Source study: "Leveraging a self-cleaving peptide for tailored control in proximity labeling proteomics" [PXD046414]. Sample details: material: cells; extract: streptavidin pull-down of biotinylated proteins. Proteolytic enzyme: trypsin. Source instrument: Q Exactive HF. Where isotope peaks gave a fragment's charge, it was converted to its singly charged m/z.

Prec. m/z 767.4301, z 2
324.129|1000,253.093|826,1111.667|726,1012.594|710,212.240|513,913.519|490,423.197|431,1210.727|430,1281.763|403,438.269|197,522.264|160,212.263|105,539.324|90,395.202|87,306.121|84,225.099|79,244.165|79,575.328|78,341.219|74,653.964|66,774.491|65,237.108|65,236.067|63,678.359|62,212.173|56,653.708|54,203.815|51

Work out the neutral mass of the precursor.
Result 1532.846 Da; calc: (m/z − 1.00728) × 2.

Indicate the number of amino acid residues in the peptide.
14 residues.

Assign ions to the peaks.
- y2+, 244.165
- y3+, 341.219
- y4+, 438.269
- y8+, 913.519
- y9+, 1012.594
- y10+, 1111.667
- y11+, 1210.727
- y12+, 1281.763
- b2+, 253.093
- b3+, 324.129
- b4+, 423.197
- b5+, 522.264
- b7+, 678.359
- b3-H2O+, 306.121
- a2+, 225.099
- a4+, 395.202

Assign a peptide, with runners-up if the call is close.
DHAVVVGVYRPPPK [almost certain]

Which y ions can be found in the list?
y2, y3, y4, y8, y9, y10, y11 and y12.

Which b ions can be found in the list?
b2, b3, b4, b5 and b7.

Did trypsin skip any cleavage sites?
The peptide contains none.